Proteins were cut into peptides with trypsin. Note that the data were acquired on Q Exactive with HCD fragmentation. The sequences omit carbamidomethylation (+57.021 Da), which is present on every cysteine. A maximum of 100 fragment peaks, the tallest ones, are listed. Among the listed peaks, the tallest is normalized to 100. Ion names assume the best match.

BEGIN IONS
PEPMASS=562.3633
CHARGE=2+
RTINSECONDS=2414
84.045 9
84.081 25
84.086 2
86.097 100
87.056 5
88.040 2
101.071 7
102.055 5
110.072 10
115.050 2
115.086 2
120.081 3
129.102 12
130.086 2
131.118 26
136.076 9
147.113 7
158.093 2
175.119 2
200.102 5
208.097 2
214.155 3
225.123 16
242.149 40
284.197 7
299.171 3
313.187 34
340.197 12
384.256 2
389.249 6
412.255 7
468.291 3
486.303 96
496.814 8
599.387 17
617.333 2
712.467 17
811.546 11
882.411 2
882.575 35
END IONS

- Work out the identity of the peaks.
  147.113 y1; 389.249 y2; 486.303 y3; 599.387 y4; 712.467 y5; 811.546 y6; 882.575 y7; 242.149 b2; 313.187 b3; 412.255 b4; 129.102 y1-H2O; 130.086 y1-NH3; 468.291 y3-H2O; 225.123 b2-NH3; 214.155 a2; 200.102 QA internal; 284.197 AVL internal; 299.171 QAV internal; 340.197 PK[GG] internal; 84.045 imm Q-NH3; 84.081 imm K-NH3; 86.097 imm L/I; 101.071 imm Q

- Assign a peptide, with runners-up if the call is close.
  - IQAVLLPK[GG]K	very strong, 99%

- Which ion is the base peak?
  What appears at m/z 86.097 is imm L/I, namely the immonium ion of leucine or isoleucine.

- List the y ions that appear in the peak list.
  y1, y2, y3, y4, y5, y6 and y7.